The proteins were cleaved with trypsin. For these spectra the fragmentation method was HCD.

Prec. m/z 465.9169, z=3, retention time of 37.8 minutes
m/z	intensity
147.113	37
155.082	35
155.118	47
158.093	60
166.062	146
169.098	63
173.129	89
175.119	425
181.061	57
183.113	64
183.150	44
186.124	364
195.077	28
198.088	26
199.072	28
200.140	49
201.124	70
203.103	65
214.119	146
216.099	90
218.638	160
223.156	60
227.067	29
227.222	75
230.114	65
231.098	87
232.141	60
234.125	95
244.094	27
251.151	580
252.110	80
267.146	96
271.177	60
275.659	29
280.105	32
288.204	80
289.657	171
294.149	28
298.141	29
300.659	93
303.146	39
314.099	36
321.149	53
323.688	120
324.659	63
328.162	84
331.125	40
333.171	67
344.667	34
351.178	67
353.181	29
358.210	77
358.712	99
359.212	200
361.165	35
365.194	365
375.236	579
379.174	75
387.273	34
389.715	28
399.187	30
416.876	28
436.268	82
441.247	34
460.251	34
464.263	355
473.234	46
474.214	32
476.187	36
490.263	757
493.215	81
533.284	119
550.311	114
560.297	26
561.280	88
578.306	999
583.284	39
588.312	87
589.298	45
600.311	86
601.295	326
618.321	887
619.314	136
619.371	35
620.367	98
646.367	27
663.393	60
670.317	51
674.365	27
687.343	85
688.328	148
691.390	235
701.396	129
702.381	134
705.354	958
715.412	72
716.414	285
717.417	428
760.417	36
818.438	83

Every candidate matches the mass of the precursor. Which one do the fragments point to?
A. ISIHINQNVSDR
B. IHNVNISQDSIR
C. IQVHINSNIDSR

B
Matched b and y ions per candidate: 3 for A, 15 for B and 2 for C.

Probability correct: 99%
Ions assigned:
  158.093 y1-NH3
  173.129 int IS-CO
  175.119 y1
  183.113 int IS-H2O
  186.124 int NV-CO
  198.088 int SQ-H2O
  201.124 int IS
  214.119 int NV
  216.099 int SQ
  223.156 a2
  244.094 int QD
  251.151 b2
  252.110 int HN
  271.177 y2-NH3
  288.204 y2
  289.657 b5^2
  300.659 y5-H2O^2
  328.162 int NVN
  331.125 int SQD
  344.667 y6-NH3^2
  351.178 int HNV
  353.181 y6^2
  358.210 y3-NH3
  365.194 b3
  375.236 y3
  389.715 b7^2
  436.268 a4
  441.247 int NVNI
  464.263 b4
  473.234 y4-NH3
  490.263 y4
  550.311 a5
  560.297 b5-H2O
  561.280 b5-NH3
  578.306 b5
  600.311 y5-H2O
  601.295 y5-NH3
  618.321 y5
  663.393 a6
  674.365 b6-NH3
  687.343 y6-H2O
  688.328 y6-NH3
  691.390 b6
  705.354 y6
  760.417 b7-H2O
  818.438 y7